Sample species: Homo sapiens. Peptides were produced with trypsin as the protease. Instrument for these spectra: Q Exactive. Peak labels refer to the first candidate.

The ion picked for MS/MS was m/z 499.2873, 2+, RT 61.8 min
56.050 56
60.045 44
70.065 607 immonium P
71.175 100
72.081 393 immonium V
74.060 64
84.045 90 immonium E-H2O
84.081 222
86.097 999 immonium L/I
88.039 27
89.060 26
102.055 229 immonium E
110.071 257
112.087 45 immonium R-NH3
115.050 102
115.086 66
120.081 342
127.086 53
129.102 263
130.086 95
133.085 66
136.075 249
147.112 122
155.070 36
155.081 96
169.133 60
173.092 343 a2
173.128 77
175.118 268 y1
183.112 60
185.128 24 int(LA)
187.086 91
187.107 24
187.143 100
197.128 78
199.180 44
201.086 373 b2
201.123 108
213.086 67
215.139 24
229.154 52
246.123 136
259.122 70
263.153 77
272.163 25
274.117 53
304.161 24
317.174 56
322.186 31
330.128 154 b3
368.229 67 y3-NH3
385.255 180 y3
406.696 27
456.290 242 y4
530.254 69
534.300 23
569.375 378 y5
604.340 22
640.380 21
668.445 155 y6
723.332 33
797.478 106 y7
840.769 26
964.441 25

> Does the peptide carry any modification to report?
Negative.

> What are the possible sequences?
AEEVLAPLR
Probability correct: 0.99